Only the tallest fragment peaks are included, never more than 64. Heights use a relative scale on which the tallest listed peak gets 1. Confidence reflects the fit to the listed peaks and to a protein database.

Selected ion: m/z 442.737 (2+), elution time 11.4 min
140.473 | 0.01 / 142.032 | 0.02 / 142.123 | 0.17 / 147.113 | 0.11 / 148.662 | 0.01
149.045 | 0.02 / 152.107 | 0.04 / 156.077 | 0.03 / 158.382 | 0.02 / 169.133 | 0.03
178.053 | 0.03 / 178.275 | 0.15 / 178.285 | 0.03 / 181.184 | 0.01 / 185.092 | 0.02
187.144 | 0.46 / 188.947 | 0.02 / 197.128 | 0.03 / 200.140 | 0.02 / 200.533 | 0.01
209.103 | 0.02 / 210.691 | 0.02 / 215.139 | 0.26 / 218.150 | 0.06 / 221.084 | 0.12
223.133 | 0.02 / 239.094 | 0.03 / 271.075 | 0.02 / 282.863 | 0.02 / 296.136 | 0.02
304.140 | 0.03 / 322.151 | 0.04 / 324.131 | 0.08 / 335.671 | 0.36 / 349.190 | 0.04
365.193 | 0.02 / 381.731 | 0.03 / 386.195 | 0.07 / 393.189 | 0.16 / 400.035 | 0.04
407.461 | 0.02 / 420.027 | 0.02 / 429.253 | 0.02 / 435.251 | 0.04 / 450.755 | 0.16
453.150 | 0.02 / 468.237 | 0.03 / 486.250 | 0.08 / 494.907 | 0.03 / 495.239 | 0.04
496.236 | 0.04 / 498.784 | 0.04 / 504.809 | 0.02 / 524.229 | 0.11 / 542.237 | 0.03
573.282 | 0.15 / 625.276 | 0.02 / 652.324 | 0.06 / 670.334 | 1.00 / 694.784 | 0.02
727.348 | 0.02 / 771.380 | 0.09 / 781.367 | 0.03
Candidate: ITPSHAMK
Chance of being right: 0.95
PTMs: none; Molecular formula: C38H65N11O11S; Monoisotopic mass: 883.4586 Da; Share of listed intensity explained: 66%; Cleavages seen: 6 of 7; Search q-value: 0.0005; Precursor neutral mass: 883.459 Da; Order not fixed by the main ion series: A6-M7
Peak labels: y1 at 147.113, internal-PS at 185.092, a2 at 187.144, b2-H2O at 197.128, internal-HA at 209.103, b2 at 215.139, internal-SHA at 296.136, internal-PSH-H2O at 304.140, internal-PSH at 322.151, y6^2+ at 335.671, y3 at 349.190, y7^2+ at 386.195, internal-PSHA at 393.189, y4-H2O at 468.237, y4 at 486.250, internal-PSHAM at 524.229, y5 at 573.282, y6-H2O at 652.324, y6 at 670.334, y7 at 771.380

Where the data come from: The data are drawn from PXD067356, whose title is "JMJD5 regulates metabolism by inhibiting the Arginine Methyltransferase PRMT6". Organisms in this study: Homo sapiens and Mus musculus. Experimental condition: genotype: JMJD5 wild type. The protease here was trypsin. Spectra were recorded on Orbitrap Fusion Lumos using HCD fragmentation.